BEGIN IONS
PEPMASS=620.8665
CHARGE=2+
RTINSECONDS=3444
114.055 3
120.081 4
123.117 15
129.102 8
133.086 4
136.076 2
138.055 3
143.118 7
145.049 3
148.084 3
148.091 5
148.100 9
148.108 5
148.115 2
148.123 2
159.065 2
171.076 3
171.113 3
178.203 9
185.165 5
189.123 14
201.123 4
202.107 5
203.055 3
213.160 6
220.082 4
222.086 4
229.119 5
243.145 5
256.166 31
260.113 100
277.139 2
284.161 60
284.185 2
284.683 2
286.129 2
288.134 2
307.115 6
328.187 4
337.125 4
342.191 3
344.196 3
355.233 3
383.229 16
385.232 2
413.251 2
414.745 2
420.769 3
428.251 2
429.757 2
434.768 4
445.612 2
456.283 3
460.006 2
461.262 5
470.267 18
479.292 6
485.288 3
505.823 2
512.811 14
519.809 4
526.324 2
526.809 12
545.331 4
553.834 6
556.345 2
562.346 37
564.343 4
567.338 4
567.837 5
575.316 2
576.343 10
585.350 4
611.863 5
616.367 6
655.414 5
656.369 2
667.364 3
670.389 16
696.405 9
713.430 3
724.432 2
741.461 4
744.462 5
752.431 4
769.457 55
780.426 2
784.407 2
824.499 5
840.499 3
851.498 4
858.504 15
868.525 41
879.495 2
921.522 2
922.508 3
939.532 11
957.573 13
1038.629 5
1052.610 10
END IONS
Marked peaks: 114.055 b1 | 171.076 b2 | 171.113 y2-H2O | 189.123 y2 | 256.166 a3 | 284.161 b3 | 328.187 internal DLV | 355.233 a4 | 383.229 b4 | 413.251 internal VNKA | 428.251 internal AKDL | 429.757 y8²⁺ | 456.283 internal KDLV | 461.262 b9-H2O²⁺ | 470.267 b9²⁺ | 479.292 y9²⁺ | 526.809 b10²⁺ | 545.331 y5 | 564.343 y11²⁺ | 567.338 b11-H2O²⁺ | 567.837 b11-H2O²⁺ isotope | 576.343 b11²⁺ | 611.863 prec-H2O²⁺ | 616.367 y6 | 696.405 b7 | 744.462 y7 | 824.499 b8 | 840.499 y8-H2O | 858.504 y8 | 921.522 b9-H2O | 922.508 b9-NH3 | 939.532 b9 | 957.573 y9 | 1052.610 b10
Match: [Acetyl]-AGLVNKAKDLVA
Match probability: 99%
Modifications: acetylation on the N-terminus
Elemental formula: C55H97N15O17
Calculated monoisotopic mass: 1239.7187 Da
Error: -0.2 ppm
Explained intensity: 38%
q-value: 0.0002
Stretches of unproven order: none

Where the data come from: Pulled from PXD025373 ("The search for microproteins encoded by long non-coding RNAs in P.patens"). The origin of the sample is Physcomitrium patens. Endogenous peptide extraction as described previously; LC-MS/MS on a Q Exactive HF. Sample conditions: material: gametophore; extract: endogenous peptides. The peptides were not produced by a protease digestion step. Spectra were recorded on Q Exactive HF using HCD fragmentation.